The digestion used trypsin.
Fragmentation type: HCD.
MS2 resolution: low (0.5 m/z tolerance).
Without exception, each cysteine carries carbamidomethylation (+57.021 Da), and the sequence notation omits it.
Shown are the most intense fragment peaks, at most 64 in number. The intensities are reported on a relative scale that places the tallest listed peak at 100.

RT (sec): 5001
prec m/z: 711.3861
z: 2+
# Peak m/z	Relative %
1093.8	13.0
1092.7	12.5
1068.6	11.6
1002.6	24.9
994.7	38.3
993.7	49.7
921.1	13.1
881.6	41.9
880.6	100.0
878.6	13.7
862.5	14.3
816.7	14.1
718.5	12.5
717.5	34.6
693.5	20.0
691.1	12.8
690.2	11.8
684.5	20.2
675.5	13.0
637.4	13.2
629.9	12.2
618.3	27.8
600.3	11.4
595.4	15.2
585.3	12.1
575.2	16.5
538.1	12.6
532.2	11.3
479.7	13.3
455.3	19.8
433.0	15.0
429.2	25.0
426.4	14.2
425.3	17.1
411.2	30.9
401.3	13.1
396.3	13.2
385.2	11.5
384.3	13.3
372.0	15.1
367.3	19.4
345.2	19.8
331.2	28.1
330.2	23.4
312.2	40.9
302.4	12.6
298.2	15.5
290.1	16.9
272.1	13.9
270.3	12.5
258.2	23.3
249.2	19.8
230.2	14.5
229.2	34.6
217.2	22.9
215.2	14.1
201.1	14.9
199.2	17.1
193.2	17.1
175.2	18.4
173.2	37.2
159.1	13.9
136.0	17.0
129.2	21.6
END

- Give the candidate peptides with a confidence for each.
  #1 LDTVLYTAAEGLR (near certain)

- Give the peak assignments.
  175.2  y1
345.2  y3
717.5  y7
880.6  y8
993.7  y9
1092.7  y10
229.2  b2
330.2  b3
429.2  b4
270.3  y2-H2O
862.5  y8-H2O
312.2  b3-H2O
411.2  b4-H2O
201.1  a2
302.4  a3
401.3  a4
136.0  imm(Y)
718.5  y7 iso1
881.6  y8 iso1
994.7  y9 iso1

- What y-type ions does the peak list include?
  y1, y3, y7, y8, y9 and y10.

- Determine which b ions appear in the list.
  b2, b3 and b4.

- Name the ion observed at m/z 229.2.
  m/z 229.2 is b2: the first 2 residues (LD), charge 1+.